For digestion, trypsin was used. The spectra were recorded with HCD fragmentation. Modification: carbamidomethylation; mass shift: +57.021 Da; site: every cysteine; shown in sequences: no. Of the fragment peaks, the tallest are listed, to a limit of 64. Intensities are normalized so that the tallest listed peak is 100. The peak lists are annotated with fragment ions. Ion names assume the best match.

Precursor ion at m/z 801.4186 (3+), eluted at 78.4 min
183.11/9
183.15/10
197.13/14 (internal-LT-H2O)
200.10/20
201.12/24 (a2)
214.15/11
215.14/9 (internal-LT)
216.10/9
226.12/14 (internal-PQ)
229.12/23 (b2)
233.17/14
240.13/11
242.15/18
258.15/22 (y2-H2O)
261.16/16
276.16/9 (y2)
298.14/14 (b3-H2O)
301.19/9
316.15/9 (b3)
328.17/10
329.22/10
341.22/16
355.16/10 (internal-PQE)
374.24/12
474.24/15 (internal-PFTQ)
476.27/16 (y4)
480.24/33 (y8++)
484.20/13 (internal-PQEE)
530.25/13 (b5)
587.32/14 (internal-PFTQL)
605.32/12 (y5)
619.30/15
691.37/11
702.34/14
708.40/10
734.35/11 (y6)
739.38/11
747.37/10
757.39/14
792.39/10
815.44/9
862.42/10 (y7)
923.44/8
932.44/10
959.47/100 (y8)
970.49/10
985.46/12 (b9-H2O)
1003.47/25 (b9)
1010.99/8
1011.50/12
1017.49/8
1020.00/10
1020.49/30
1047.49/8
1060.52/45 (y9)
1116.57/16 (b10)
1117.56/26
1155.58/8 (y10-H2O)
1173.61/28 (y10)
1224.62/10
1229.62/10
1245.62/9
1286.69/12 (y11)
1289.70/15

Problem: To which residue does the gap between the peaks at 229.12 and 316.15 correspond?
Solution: gap=87.03; residue=serine (S); residue mass=87.03

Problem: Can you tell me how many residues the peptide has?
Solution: Its length is 21 residues.

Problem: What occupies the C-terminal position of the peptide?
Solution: That is lysine (K).

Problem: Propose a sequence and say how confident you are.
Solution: IDSVDPFTQLLLTPQEESIEK
Confidence in the match: almost certain
Looks chimeric with: QLVVMGEMNYGENTIHININGQQSQEQK, 4+, precursor 801.39. Ions: b2 242.15, b3 341.22, y5 619.30, y6 747.37, b7 757.39, y8 932.44